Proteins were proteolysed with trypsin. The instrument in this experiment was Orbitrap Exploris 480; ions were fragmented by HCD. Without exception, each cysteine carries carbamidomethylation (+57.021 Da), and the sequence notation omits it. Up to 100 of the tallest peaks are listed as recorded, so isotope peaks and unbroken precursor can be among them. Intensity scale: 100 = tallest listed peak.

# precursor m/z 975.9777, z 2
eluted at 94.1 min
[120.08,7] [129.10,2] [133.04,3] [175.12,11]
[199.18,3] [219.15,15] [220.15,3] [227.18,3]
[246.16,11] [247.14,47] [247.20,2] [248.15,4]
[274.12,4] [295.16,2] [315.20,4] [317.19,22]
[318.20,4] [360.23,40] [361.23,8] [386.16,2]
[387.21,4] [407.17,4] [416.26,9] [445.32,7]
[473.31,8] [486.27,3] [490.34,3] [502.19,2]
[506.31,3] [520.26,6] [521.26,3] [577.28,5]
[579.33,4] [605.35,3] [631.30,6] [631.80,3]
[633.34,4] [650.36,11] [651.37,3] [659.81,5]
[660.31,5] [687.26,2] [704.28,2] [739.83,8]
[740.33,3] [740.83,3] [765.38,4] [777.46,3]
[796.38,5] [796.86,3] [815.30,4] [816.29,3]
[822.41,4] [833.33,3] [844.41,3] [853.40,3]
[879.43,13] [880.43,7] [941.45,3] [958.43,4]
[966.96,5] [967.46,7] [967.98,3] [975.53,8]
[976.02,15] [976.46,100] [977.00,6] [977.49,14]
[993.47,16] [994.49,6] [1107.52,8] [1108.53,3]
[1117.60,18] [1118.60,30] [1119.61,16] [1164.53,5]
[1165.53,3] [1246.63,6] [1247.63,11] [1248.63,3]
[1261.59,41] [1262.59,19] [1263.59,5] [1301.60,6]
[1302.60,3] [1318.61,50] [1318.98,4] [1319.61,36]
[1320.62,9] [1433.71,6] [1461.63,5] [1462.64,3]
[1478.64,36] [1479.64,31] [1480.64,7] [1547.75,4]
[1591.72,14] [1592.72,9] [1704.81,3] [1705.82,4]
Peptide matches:
- FVILCGPGNNGGDAYVAAR (confidence 0.90)
- FVLLCGPGNNGGDAYVAAR (confidence 0.10)
I/L variants: identical fragment masses.
Chemical formula: C85H131N25O26S
Intensity explained: 67%
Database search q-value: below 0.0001
Peak annotations under the best match: 120.08 (imm(F)); 133.04 (imm(C(cam))); 175.12 (y1); 199.18 (IL-CO internal); 219.15 (a2); 220.15 (a2 M+1); 227.18 (IL internal); 246.16 (y2); 247.14 (b2); 248.15 (b2 M+1); 274.12 (LC internal); 317.19 (y3); 318.20 (y3 M+1); 360.23 (b3); 361.23 (b3 M+1); 387.21 (ILC internal); 416.26 (y4); 445.32 (a4); 473.31 (b4); 486.27 (VILC internal); 579.33 (y5); 605.35 (a5); 631.30 (y13^2); 631.80 (y13^2 M+1); 633.34 (b5); 650.36 (y6); 651.37 (y6 M+1); 659.81 (y14^2); 660.31 (y14^2 M+1); 739.83 (y15^2); 740.33 (y15^2 M+1); 740.83 (y15^2 M+2); 765.38 (y7); 796.38 (y16^2); 822.41 (y8); 879.43 (y9); 880.43 (y9 M+1); 941.45 (b9-NH3); 966.96 (prec-H2O^2); 967.46 (prec-NH3^2); 993.47 (y10); 1107.52 (y11); 1108.53 (y11 M+1); 1164.53 (y12); 1165.53 (y12 M+1); 1261.59 (y13); 1262.59 (y13 M+1); 1263.59 (y13 M+2); 1301.60 (b13); 1302.60 (b13 M+1); 1318.61 (y14); 1319.61 (y14 M+1); 1320.62 (y14 M+2); 1461.63 (y15-NH3); 1462.64 (y15-NH3 M+1); 1478.64 (y15); 1479.64 (y15 M+1); 1480.64 (y15 M+2); 1591.72 (y16); 1592.72 (y16 M+1); 1704.81 (y17); 1705.82 (y17 M+1)
Probable co-eluting peptide: ASSSANGEEPGADVATFLAR, 2+, precursor 975.47. Ions: 506.31 (y4); 704.28 (b8); 777.46 (y7); 833.33 (b9); 1117.60 (y11)